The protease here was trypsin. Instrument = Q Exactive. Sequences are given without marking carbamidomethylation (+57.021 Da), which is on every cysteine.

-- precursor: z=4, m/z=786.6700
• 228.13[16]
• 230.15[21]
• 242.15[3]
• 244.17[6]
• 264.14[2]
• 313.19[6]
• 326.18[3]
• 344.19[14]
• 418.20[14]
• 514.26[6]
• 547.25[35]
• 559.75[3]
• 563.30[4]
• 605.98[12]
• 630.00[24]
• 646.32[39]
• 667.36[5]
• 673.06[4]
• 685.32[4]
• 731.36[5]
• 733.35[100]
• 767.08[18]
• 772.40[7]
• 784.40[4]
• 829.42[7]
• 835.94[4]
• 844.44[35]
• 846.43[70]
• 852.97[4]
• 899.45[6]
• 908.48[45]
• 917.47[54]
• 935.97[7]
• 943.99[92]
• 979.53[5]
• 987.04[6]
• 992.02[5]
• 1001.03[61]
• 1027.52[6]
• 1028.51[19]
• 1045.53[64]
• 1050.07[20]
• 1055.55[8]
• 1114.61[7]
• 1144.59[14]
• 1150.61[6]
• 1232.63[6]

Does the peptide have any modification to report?
Negative.

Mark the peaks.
{"y3": 418.20, "y4": 547.25, "y5": 646.32, "y6": 733.35, "y7": 846.43, "y8": 917.47, "y9": 1045.53, "y10": 1144.59, "b2": 230.15, "b3": 344.19, "b13 2+": 731.36, "b15 2+": 844.44, "b15 3+": 563.30, "b16 2+": 908.48, "b16 3+": 605.98, "b17 2+": 943.99, "b18 3+": 667.36, "b19 2+": 1050.07, "y8-H2O": 899.45, "y9-H2O": 1027.52, "y9-NH3": 1028.51, "y9-H2O 2+": 514.26, "b3-H2O": 326.18, "b15-NH3 2+": 835.94, "b18-NH3 2+": 992.02, "int(VQ)": 228.13, "int(LQ)": 242.15, "int(LQA)": 313.19}

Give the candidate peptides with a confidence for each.
- TKNPPIDEVIHCGLLQALVQALSVENER (0.99)

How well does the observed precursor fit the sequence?
m/z calculated: 786.6684. Resulting error: +2.0 ppm.

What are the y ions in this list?
y3, y4, y5, y6, y7, y8, y9 and y10.

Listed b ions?
b2, b3, b13, b15, b16, b17, b18 and b19.

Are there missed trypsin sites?
1 missed, following K2.